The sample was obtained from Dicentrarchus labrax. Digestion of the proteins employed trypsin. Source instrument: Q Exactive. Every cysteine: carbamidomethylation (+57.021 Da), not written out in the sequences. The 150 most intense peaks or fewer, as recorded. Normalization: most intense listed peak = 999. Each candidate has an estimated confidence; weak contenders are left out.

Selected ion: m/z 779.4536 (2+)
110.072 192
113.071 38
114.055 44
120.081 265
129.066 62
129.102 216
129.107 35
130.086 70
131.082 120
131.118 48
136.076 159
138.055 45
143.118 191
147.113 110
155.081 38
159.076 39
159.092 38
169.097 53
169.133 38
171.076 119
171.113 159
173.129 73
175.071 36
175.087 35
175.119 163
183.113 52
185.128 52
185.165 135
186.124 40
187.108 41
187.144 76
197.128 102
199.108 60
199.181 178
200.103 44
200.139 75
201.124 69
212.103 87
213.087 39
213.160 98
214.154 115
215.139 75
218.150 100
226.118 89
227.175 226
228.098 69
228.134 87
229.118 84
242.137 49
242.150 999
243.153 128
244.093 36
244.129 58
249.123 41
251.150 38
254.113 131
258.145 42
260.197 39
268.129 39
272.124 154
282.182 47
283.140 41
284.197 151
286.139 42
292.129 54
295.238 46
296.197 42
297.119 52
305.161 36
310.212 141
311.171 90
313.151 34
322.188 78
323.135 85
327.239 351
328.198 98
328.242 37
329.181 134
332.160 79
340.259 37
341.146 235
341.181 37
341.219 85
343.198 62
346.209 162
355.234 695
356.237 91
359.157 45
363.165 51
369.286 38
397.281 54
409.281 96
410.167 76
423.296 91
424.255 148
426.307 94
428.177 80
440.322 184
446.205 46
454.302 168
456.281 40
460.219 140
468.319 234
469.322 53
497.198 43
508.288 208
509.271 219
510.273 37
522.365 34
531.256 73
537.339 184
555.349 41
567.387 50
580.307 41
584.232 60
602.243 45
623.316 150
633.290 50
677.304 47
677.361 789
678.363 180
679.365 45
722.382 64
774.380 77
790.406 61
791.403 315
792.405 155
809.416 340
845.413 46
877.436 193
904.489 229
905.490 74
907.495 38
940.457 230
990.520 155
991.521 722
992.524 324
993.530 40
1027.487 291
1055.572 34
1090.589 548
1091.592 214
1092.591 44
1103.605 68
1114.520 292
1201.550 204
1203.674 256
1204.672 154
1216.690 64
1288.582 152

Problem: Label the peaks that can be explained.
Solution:
ion	m/z
b2	129.066
y1-H2O	129.102
y1-NH3	130.086
Imm-Y	136.076
y1	147.113
y2-H2O	200.139
y2-NH3	201.124
a3	214.154
y2	218.150
b3	242.150
b3 iso1	243.153
internal NPA	283.140
internal GII	284.197
a4	327.239
y3-H2O	328.198
a4 iso1	328.242
y3-NH3	329.181
internal PAY	332.160
internal IIL	340.259
y3	346.209
b4	355.234
b4 iso1	356.237
internal AYQ	363.165
internal GIIL	397.281
a5	440.322
internal NPAY	446.205
internal PAYQ	460.219
b5	468.319
b5 iso1	469.322
y4	509.271
y4 iso1	510.273
internal PAYQA	531.256
b6	567.387
y5	580.307
y6	677.361
y6 iso1	678.363
y6 iso2	679.365
y7-NH3	774.380
y7	791.403
y7 iso1	792.405
y8	904.489
y8 iso1	905.490
y9	991.521
y9 iso1	992.524
y9 iso2	993.530
y10	1090.589
y10 iso1	1091.592
y10 iso2	1092.591
y11	1203.674
y11 iso1	1204.672

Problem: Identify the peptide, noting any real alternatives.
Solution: AGIILVSLNPAYQAK, high

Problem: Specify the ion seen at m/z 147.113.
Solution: The signal at m/z 147.113 is annotated y1: the last residue (K), charge 1+.

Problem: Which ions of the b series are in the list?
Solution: b2, b3, b4, b5 and b6.